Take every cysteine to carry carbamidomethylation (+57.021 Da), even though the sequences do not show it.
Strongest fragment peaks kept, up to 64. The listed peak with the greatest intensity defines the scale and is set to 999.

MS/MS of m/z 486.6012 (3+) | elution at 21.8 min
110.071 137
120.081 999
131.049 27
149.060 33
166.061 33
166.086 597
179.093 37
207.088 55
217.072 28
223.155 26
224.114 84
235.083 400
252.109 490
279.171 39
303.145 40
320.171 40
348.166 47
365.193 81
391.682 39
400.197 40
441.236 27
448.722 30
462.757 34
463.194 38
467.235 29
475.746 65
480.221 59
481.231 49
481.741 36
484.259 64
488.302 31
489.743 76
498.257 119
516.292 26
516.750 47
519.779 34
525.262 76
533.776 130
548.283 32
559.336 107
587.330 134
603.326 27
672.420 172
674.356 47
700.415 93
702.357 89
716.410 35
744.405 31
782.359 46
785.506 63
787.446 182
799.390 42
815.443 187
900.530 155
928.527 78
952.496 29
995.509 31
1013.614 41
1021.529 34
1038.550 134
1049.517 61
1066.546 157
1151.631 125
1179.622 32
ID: NHLDYRPVALLF (0.99)
Modified residues: none
Molecular formula: C69H104N18O17
Theoretical neutral mass: 1456.7827 Da
Cleavages seen: 9 of 11
Species: Homo sapiens
Observed mass: 1456.782 Da
Order not fixed by the main ion series: N1-H2, Y5-R6
Peaks accounted for: imm(H) at 110.071, imm(F) at 120.081, y1 at 166.086, a2 at 224.114, b2-17 at 235.083, b2 at 252.109, y2 at 279.171, int. YR at 320.171, b3-17 at 348.166, b3 at 365.193, b6-17^2 at 391.682, b6^2 at 400.197, b7^2 at 448.722, b4-17 at 463.194, b4 at 480.221, b8-17^2 at 489.743, b8^2 at 498.257, int. YRPV at 516.292, b9-17^2 at 525.262, b9^2 at 533.776, int. LDYR at 548.283, b6-17 at 782.359, b6 at 799.390, b8 at 995.509, a9 at 1038.550, b9-17 at 1049.517, b9 at 1066.546, a10 at 1151.631, b10 at 1179.622

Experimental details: The sample originates from Homo sapiens. Whole cell extracts of MCF-7 cells stably expressing Flag-Nedd8 were affinity purified with anti-Flag affinity gel; LC-MS/MS on a Q Exactive. Experimental condition: strain: MCF-7; material: cells; health: breast cancer cell line; extract: anti-Flag affinity purification. Protease: trypsin. Instrument = Q Exactive; fragmentation = HCD.